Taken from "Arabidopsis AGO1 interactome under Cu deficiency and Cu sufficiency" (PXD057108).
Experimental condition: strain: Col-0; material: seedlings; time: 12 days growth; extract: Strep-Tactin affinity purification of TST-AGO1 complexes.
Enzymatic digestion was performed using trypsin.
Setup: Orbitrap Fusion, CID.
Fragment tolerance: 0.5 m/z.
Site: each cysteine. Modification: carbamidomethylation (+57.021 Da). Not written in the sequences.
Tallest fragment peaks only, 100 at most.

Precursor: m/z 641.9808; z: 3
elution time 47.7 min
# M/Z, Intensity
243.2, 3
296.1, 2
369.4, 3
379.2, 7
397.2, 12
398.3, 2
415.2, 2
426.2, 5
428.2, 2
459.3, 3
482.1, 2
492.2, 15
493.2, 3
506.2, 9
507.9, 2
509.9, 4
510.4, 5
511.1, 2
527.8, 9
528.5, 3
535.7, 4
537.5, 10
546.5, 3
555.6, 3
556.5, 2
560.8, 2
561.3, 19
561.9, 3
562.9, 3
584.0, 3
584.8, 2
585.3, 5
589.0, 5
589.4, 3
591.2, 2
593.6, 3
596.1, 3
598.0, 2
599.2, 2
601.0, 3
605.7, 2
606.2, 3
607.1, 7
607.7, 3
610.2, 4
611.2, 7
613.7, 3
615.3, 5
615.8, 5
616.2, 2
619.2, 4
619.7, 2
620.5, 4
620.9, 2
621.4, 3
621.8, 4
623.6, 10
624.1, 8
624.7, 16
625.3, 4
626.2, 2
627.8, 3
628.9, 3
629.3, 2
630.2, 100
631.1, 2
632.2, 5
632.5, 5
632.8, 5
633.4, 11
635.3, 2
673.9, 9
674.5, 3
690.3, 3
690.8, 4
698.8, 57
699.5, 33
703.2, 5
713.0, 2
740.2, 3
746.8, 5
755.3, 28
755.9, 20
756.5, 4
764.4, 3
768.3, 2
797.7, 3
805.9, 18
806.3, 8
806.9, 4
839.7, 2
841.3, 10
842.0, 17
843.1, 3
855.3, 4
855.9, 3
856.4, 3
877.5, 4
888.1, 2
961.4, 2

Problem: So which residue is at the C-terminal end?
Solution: R = arginine.

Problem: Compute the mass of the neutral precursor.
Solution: A neutral mass of 1922.921 Da follows from (m/z − 1.00728) × 3.

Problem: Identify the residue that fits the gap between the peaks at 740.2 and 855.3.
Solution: That is a gap of 115.1, so it matches aspartate (D) (residue mass 115.0).

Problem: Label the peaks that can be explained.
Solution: 611.2 y4 | 740.2 y5 +E | 855.3 y6 +D | 506.2 y7 2+ +R | 698.8 y11 2+ | 755.3 y12 2+ +L | 805.9 y13 2+ +T | 537.5 y13 3+ | 841.3 y14 2+ +A | 561.3 y14 3+ | 243.2 b2 +EL | 415.2 b4 +AT | 397.2 b4-H2O | 398.3 b4-H2O 13C

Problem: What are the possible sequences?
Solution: {"ELATLNGTIRDEEFCR": "very high, 99%"}

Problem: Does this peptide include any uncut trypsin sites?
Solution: Missed after R10; count 1.

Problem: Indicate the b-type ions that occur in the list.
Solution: b2 and b4.

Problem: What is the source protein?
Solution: Splicing factor-like protein 1 (SF1, Q9LU44), residues 349 to 364; the same sequence is also encoded elsewhere (other genes: 2).

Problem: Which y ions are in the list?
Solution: y4, y5, y6, y7, y11, y12, y13 and y14.